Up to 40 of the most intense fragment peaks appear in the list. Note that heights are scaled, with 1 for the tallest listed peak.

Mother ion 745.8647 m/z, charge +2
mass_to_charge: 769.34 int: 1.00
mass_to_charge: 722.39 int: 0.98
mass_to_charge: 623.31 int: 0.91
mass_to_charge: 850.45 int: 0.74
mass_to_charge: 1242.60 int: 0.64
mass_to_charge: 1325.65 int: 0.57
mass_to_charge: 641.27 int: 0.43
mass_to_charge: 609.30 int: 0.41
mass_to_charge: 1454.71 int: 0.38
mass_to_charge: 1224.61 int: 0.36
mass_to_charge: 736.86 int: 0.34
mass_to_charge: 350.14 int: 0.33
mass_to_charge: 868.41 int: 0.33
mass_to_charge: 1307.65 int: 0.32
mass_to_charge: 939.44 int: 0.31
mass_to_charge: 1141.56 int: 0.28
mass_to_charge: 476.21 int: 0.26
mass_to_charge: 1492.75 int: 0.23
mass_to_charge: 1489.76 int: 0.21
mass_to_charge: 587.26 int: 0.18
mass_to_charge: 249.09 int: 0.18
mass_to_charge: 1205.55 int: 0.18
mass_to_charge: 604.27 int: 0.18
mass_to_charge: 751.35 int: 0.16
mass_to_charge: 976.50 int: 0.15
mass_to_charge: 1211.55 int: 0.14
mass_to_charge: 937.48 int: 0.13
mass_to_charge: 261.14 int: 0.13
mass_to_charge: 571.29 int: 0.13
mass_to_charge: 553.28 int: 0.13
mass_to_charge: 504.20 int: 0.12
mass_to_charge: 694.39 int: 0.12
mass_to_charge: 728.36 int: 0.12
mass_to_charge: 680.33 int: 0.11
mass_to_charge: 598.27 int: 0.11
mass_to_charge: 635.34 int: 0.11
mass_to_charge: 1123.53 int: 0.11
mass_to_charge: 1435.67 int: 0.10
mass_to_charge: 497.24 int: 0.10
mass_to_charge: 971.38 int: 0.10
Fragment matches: y6 at 641.27 | y7 at 769.34 | y8 at 868.41 | y9 at 939.44 | b5 at 623.31 | b6 at 722.39 | b7 at 850.45 | b8 at 937.48 | b10 at 1141.56 | b11 at 1242.60 | b9-H2O at 976.50 | b11-H2O at 1224.61 | b12-H2O at 1325.65 | a6 at 694.39 | precursor-H2O²⁺ at 736.86
Candidates, best first:
- IFYQAVQSGFTTE 99%
Modified residues: none; Monoisotopic mass: 1489.7089 Da; Precursor mass error: +4.0 ppm; Matched intensity: 62%; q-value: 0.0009; Protein match: Small ribosomal subunit protein mS31 (mrps-31, Q09261); Position in protein: 136-148; Precursor neutral mass: 1489.715 Da; Stretches of unproven order: I1-Q4, G9-F10, T12-E13

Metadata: Sample: Caenorhabditis elegans. Proteins were subjected to digestion with Glu-C.